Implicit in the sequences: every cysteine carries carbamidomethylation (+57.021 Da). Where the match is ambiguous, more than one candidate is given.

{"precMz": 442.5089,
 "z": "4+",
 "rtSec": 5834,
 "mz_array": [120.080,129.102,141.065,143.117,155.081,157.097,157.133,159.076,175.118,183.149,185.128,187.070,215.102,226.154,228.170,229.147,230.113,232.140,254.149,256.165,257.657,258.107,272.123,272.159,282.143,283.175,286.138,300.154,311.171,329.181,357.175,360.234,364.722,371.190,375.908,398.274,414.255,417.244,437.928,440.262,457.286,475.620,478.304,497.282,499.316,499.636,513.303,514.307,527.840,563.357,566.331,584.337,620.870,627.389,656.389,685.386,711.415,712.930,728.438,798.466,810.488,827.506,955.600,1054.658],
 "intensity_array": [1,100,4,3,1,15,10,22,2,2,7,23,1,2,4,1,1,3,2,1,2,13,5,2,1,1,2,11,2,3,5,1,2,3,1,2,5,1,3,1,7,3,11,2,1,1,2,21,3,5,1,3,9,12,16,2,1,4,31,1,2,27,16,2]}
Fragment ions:
129.102: a2
155.081: internal-GP
157.097: b2
157.133: internal-AL-CO
159.076: internal-DA-CO
175.118: y1
185.128: internal-AL
187.070: internal-DA
215.102: internal-VD
226.154: internal-PK
228.170: internal-VK
229.147: y4 2+
232.140: y2
254.149: internal-TLG-H2O
256.165: internal-ALA
257.657: y5 2+
258.107: internal-ADA
272.123: b3
272.159: internal-TLG
283.175: internal-GPK
286.138: internal-VDA
300.154: internal-DAL
357.175: internal-ADAV
360.234: y3
364.722: y7 2+
371.190: internal-DALA
375.908: y11 3+
398.274: internal-AVKV
414.255: y8 2+
437.928: y13 3+
440.262: y4-NH3
457.286: y4
475.620: y14 3+
478.304: y9 2+
497.282: y5-NH3
514.307: y5
527.840: y10 2+
563.357: y11 2+
620.870: y12 2+
627.389: y6
656.389: y13 2+
711.415: y7-NH3
712.930: y14 2+
728.438: y7
827.506: y8
955.600: y9
Best hit: GVDALADAVKVTLGPKGR
Confidence in the match: 99%
Alternatives: none
Modified residues: none
Elemental formula: C77H135N23O24
Explained intensity: 93%
Backbone bonds with an ion: 16 of 17
Protein match: Chaperonin GroEL (groEL, P28598)
Location: 18-35
Species: Bacillus subtilis
Observed mass: 1766.006 Da

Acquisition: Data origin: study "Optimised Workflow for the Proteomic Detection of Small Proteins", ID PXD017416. Source species: Bacillus subtilis subsp. subtilis str. 168. Sample conditions: strain: 168 trp+; material: cells (intracellular proteins); extract: Lys-C digest; method: Q Exactive, HCD. Ion dissociation was performed by HCD.